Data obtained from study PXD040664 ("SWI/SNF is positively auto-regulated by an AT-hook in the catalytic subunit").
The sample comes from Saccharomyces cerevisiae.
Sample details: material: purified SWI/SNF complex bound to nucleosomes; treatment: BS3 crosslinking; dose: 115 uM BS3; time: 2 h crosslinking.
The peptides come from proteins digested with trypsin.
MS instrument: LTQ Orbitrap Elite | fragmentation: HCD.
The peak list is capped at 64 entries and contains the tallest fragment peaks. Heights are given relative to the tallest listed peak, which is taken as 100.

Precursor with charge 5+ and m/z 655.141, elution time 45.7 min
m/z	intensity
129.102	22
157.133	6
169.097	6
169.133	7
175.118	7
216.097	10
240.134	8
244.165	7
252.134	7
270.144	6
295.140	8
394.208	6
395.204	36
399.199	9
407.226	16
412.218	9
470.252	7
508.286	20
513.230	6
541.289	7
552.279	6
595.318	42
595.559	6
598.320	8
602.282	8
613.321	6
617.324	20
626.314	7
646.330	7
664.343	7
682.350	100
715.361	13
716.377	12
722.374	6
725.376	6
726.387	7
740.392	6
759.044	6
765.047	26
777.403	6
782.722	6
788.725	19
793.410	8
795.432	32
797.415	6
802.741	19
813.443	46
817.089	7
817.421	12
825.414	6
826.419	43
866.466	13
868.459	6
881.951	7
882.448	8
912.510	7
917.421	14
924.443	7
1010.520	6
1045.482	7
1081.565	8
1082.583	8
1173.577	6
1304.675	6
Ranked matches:
1. SQKEEISDQKPIEHIKEGSEIAISSLGYR | 0.99
PTMs: none
Elemental formula: C141H231N39O50
Explained intensity: 53%
Cleavages seen: 18 of 28
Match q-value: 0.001
Protein: SWI/SNF complex subunit SWI3 (SWI3, P32591)
Protein positions: 639-667
Protein's organism: Saccharomyces cerevisiae
Measured neutral mass: 3270.669 Da
Stretches of unproven order: S1-Q2, K3-E5, S7-D8, P11-H14, K16-E17, S19-E20, G27-Y28
Ions assigned:
175.118,y1
216.097,b2
395.204,y3
508.286,y4
595.318,y5
598.320,y11^2
602.282,b5
664.343,y6-H2O
682.350,y6
715.361,b6
765.047,b20^3
795.432,y7
802.741,b21^3
825.414,b14^2
826.419,b22^3
866.466,y8
881.951,b15^2
882.448,b15^2 iso1
917.421,b8
1010.520,b17^2
1045.482,b9
1173.577,b10